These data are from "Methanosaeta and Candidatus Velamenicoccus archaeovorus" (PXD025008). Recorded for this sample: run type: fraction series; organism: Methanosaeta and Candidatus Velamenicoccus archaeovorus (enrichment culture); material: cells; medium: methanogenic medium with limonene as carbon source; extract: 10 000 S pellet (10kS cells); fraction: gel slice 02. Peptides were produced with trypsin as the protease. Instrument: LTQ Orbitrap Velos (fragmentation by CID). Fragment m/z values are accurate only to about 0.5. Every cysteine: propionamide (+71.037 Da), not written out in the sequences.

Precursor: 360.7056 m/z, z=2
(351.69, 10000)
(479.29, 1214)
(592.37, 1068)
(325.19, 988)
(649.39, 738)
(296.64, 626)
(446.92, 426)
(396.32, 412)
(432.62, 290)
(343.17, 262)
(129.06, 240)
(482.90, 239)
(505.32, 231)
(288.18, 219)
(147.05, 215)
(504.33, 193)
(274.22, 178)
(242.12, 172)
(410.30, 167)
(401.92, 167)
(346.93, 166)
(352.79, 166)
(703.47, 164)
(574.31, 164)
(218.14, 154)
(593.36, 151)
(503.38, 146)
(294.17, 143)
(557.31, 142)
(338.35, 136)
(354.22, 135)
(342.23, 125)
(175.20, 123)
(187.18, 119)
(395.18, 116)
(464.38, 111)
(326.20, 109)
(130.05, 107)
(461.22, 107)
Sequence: QGALGFK
Assignment confidence: firm, 99%
Molecular formula: C33H53N9O9
Monoisotopic mass: 719.3966 Da
Precursor error: +0.0 ppm
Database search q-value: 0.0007
Residues whose order the peaks leave open: G2-F6
Peak annotations: precursor-H2O++ (351.69), y6 (592.37), y6++ (296.64), y1-H2O (129.06), y1 (147.05), y6 isotope (593.36)